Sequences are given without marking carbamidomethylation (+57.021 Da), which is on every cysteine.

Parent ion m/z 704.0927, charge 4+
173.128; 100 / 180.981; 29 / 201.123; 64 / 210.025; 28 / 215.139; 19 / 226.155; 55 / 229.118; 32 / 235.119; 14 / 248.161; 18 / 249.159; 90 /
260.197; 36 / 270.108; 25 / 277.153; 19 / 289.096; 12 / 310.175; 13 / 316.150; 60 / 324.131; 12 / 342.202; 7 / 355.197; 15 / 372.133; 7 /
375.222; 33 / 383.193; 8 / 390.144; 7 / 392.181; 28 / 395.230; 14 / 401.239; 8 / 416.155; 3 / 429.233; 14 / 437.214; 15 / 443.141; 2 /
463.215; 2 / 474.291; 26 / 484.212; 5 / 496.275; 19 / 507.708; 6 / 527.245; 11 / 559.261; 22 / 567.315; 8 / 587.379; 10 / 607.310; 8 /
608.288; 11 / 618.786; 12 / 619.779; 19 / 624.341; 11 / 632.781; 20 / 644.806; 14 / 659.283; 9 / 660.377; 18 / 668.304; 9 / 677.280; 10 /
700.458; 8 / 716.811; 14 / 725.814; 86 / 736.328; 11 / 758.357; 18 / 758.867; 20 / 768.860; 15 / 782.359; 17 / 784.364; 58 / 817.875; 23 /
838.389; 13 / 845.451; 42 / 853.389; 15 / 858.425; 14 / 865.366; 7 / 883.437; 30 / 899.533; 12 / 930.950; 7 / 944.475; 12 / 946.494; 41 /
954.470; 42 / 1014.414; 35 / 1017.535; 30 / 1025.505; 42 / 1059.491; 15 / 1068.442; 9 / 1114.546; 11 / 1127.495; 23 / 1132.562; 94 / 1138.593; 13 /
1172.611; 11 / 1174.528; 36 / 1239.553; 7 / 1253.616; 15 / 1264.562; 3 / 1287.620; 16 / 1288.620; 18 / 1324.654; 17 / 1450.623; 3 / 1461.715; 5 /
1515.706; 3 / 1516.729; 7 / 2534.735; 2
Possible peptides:
#1 PKPDGLSEHYDIHADIAAVCQTFTK | very high, 99%
Modified residues: only the fixed ones
Elemental formula: C124H189N33O40S
Monoisotopic mass: 2812.3490 Da
Precursor error: -2.6 ppm
Matched intensity: 25%
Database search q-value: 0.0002
From protein: Albumin 1 (alb1, P21848)
Protein positions: 317-341
Measured neutral mass: 2812.342 Da
Cleavage: one end was not made by the enzyme
Annotation: 248.161 y2; 395.230 y3; 496.275 y4; 624.341 y5; 784.364 y6; 883.437 y7; 954.470 y8; 1025.505 y9; 1138.593 y10; 1253.616 y11; 1324.654 y12; 1461.715 y13; 226.155 b2; 1239.553 b11; 838.389 b15^2; 559.261 b15^3; 607.310 y5-NH3; 270.108 int. PDG; 324.131 int. HAD; 372.133 int. CQT-H2O; 383.193 int. PDGL; 390.144 int. CQT; 392.181 int. YDI; 416.155 int. HYD; 437.214 int. DIHA

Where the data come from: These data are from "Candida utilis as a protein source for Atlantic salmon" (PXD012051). The sample derives from Salmo salar. Recorded for this sample: material: blood plasma. Proteolysis was carried out with trypsin. Acquisition instrument: Q Exactive.